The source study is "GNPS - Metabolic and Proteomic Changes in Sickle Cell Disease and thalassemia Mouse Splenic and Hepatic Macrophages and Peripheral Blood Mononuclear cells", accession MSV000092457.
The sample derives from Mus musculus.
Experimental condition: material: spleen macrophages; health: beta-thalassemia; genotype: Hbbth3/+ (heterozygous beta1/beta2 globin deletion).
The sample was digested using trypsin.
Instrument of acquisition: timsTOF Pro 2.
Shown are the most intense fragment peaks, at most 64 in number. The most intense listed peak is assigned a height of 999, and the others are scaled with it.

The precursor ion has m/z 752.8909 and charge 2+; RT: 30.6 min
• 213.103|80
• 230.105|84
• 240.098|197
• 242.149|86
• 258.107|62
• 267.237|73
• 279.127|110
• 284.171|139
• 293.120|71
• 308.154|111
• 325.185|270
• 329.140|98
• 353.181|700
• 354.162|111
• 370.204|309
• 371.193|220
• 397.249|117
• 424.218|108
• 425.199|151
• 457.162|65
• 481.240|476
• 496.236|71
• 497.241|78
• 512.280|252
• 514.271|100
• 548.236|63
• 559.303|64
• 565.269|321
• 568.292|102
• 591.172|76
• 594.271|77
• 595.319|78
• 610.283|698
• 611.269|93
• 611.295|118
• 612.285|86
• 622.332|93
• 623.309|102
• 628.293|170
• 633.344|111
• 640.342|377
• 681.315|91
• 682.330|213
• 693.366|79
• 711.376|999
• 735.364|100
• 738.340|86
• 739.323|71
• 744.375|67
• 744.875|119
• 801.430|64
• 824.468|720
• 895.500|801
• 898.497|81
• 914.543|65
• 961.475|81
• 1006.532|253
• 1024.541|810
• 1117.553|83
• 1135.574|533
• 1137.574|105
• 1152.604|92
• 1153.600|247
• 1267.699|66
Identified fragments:
- y2+, 284.171
- y3+, 397.249
- y4+, 512.280
- y5+, 640.342
- y6+, 711.376
- y7+, 824.468
- y8+, 895.500
- y9+, 1024.541
- y10+, 1152.604
- y11++, 633.344
- b2+, 240.098
- b3+, 353.181
- b4+, 481.240
- b5+, 610.283
- b6+, 681.315
- y5-H2O+, 622.332
- y5-NH3+, 623.309
- y6-H2O+, 693.366
- y9-H2O+, 1006.532
- y10-NH3+, 1135.574
- y10-NH3++, 568.292
- a3+, 325.185
- parent-NH3++, 744.375
- QL internal, 242.149
- QE internal, 258.107
- LQE internal, 371.193
- parent-NH3++ isotope, 744.875
Candidate peptides:
- (-17.03)-QQLQEALAQDLHK, firm, 99%
Molecular formula: C65H105N19O22; Monoisotopic mass: 1503.7682 Da; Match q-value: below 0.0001; Precursor neutral mass: 1503.767 Da